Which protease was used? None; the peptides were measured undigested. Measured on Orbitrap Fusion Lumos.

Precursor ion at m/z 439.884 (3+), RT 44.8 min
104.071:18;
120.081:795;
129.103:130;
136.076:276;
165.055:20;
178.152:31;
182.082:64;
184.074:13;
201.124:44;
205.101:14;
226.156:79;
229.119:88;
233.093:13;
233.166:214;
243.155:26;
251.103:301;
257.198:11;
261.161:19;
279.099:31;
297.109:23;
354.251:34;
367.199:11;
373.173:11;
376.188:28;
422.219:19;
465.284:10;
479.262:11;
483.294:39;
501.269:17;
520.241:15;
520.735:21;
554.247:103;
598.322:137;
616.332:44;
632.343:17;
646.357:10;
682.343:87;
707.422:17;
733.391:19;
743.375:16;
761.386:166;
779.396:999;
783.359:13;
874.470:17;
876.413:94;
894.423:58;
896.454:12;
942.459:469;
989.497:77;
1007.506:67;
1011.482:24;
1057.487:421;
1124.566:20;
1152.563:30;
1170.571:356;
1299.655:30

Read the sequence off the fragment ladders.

Precursor m/z 439.884, charge 3+, neutral mass 1316.630 Da.

y ladder, read from the C-terminal end, beginning with water plus a proton (19.018):
y1 182.082: +163.064 = Y
y2 297.109: +115.027 = D
y4 554.247: +257.138 = a gap, perhaps E + K, or R + T
y5 682.343: +128.096 = K
y6 779.396: +97.053 = P
y7 942.459: +163.063 = Y
y8 1057.487: +115.028 = D
y9 1170.571: +113.084 = L/I
Whole peptide (MH+) minus the last y ion: 147.07 = F

Stepping through the b ions from the N-terminus, beginning from a proton (1.007):
b2 261.161: +260.154 = a gap, perhaps F + L/I
b3 376.188: +115.027 = D

The steps fix FLDYPK<257.138>DY, where a mass stands for residues that they leave open. L is written for L/I.

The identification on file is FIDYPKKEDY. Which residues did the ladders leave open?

- KE: calculated 257.138, observed 257.138
Total: 1316.629 Da calculated, 1316.630 Da from the precursor.

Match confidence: 0.99
Annotation:
  779.396 y6+
  120.081 imm F
  942.459 y7+
  1057.487 y8+
  1170.571 y9+
  136.076 imm Y
  233.166 a2+
  761.386 y6-H2O+
  598.322 int(PKKED)
  554.247 y4+
  229.119 int(ID)
  682.343 y5+
  226.156 int(PK)
  182.082 y1+
  201.124 int(ID-CO)
  483.294 int(PKKE)
  354.251 int(PKK)
  279.099 y2-H2O+
  1152.563 y9-H2O+
  376.188 b3+
  297.109 y2+
  520.735 y8-NH3++
  261.161 b2+
  501.269 int(KKED)
  520.241 y8-H2O++
  373.173 int(KED)
  257.198 int(KK)